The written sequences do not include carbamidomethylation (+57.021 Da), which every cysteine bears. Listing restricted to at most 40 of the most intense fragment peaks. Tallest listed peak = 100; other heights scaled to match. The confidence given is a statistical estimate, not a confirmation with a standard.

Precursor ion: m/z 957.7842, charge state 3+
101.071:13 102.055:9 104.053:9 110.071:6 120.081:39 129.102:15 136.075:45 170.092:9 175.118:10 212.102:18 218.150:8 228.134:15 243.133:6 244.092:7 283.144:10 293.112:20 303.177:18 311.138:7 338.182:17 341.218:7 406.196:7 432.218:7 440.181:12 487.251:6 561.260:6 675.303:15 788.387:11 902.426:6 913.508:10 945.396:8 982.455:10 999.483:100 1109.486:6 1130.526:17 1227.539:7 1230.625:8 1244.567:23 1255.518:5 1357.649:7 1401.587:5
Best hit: (carb)-FNKDQQSAFYEILNMPNLNEEQR [moderate]; alternatively FNK(carb)DQQSAFYEILNMPNLNEEQR [very low]
Precursor neutral mass: 2870.331 Da
Peak labels (best match):
101.071 13 immonium Q
102.055 9 immonium E
104.053 9 immonium M
110.071 6 n/a
120.081 39 immonium F
129.102 15 n/a
136.075 45 immonium Y
170.092 9 n/a
175.118 10 y1
212.102 18 internal PN
218.150 8 n/a
228.134 15 internal LN
243.133 6 internal EI
244.092 7 internal DQ
283.144 10 internal FY-CO
293.112 20 internal YE
303.177 18 y2
311.138 7 internal FY
338.182 17 n/a
341.218 7 internal ILN
406.196 7 internal YEI
432.218 7 y3
440.181 12 internal FYE
487.251 6 n/a
561.260 6 y4
675.303 15 y5
788.387 11 y6
902.426 6 y7
913.508 10 n/a
945.396 8 b8-NH3
982.455 10 y8-NH3
999.483 100 y8
1109.486 6 n/a
1130.526 17 y9
1227.539 7 y10-NH3
1230.625 8 n/a
1244.567 23 y10
1255.518 5 n/a
1357.649 7 y11
1401.587 5 n/a

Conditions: Derived from Mus musculus. Conditions of this sample: strain: Fh1-/- clone 1 cell line; material: cells; genotype: Fh1 knockout; time: 48 hours culture; extract: RIME immunoprecipitation, on-bead tryptic digest. The protease used was trypsin. Which instrument and fragmentation? Q Exactive HF and HCD.